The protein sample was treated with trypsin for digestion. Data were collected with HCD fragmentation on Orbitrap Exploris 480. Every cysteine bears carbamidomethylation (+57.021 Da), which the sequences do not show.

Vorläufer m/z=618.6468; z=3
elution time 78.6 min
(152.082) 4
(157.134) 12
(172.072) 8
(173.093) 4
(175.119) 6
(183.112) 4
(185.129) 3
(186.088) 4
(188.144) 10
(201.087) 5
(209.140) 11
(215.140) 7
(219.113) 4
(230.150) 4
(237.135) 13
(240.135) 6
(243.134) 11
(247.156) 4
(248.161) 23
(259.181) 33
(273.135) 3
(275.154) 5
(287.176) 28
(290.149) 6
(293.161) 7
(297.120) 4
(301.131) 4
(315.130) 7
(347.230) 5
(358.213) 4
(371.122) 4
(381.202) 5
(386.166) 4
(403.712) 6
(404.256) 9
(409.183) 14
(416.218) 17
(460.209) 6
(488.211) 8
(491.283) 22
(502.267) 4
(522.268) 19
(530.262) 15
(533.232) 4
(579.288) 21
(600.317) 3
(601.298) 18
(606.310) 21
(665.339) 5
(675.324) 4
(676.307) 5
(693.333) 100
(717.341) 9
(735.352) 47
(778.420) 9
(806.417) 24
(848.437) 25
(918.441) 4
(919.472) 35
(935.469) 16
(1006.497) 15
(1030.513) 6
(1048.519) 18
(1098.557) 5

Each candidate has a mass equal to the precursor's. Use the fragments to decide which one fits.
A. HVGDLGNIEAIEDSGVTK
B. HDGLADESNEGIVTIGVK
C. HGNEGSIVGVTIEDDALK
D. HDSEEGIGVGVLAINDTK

Final answer: A, HVGDLGNIEAIEDSGVTK. Count of matched b and y ions: 18 for A, 0 for B, 1 for C and 1 for D.

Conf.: firm
Fragment ions:
| m/z | ion |
|---|---|
| 157.134 | int. AI-CO |
| 172.072 | int. GN |
| 173.093 | int. EA-CO |
| 185.129 | int. AI |
| 201.087 | int. EA |
| 209.140 | a2+ |
| 215.140 | int. IE-CO |
| 230.150 | y2-H2O+ |
| 237.135 | b2+ |
| 243.134 | int. IE |
| 248.161 | y2+ |
| 290.149 | b6++ |
| 347.230 | y3+ |
| 403.712 | b8++ |
| 409.183 | b4+ |
| 491.283 | y5+ |
| 522.268 | b5+ |
| 579.288 | b6+ |
| 606.310 | y6+ |
| 665.339 | a7+ |
| 675.324 | b7-H2O+ |
| 676.307 | b7-NH3+ |
| 693.333 | b7+ |
| 717.341 | y7-H2O+ |
| 735.352 | y7+ |
| 778.420 | a8+ |
| 806.417 | b8+ |
| 848.437 | y8+ |
| 918.441 | b9-NH3+ |
| 919.472 | y9+ |
| 935.469 | b9+ |
| 1006.497 | b10+ |
| 1030.513 | y10-H2O+ |
| 1048.519 | y10+ |